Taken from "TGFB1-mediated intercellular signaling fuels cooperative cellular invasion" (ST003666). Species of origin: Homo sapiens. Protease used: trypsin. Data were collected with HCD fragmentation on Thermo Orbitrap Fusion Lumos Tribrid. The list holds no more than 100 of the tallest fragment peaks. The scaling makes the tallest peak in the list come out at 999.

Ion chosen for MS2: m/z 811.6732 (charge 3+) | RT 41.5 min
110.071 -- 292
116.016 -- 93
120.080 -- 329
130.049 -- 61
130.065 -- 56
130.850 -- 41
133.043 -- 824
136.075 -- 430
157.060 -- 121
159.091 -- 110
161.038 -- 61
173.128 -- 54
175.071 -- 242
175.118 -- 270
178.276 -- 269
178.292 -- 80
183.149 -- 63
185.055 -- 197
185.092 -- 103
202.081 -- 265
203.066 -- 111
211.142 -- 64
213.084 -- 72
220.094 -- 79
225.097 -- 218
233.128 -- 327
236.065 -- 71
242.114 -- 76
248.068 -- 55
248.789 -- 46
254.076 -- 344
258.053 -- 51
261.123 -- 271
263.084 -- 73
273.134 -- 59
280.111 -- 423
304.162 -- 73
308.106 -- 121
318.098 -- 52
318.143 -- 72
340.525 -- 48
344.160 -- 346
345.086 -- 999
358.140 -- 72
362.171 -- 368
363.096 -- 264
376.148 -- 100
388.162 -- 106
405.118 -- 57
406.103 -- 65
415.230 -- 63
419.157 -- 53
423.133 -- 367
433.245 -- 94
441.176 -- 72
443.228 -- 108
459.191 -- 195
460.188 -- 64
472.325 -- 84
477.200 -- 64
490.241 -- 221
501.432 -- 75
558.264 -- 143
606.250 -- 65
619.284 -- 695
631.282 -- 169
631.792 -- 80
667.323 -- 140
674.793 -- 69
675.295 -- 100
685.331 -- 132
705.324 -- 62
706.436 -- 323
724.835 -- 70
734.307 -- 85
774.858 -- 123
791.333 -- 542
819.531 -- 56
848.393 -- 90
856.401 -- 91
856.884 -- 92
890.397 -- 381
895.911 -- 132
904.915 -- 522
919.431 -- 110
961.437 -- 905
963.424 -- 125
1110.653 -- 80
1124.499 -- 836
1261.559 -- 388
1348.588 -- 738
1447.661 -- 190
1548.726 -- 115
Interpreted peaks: 110.07 H immonium, 120.08 F immonium, 133.04 C(cam) immonium, 136.08 Y immonium, 159.09 W immonium, 175.07 a2, 175.12 y1, 185.06 b2-H2O, 203.07 b2, 225.10 int SH, 233.13 int PY-CO, 248.07 int SC[Carbamidomethyl], 261.12 int PY, 280.11 int C[Carbamidomethyl]F-CO, 304.16 y2, 308.11 int C[Carbamidomethyl]F, 344.16 int PYT-H2O, 345.09 b3-H2O, 362.17 int PYT, 363.10 b3, 376.15 int DPY, 388.16 int SHY, 423.13 int C[Carbamidomethyl]FD, 477.20 int DPYT, 490.24 y3, 619.28 y4, 631.28 y10++, 674.79 y11++, 675.30 y11++ 13C, 685.33 int PYTVSH, 734.31 y5, 774.86 y13++, 791.33 y6, 890.40 y7, 895.91 y15-H2O++, 904.92 y15++, 961.44 y8, 1124.50 y9, 1261.56 y10, 1348.59 y11, 1447.66 y12
Proposed sequence: DSC[Carbamidomethyl]FDPYTVSHYAVGDEWER, 99%
Calculated mass: 2432.0015 Da
Mass error: -1.5 ppm
Bond coverage: 16 of 19
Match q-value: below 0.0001
Neutral mass: 2431.998 Da
Specificity: one end was not made by the enzyme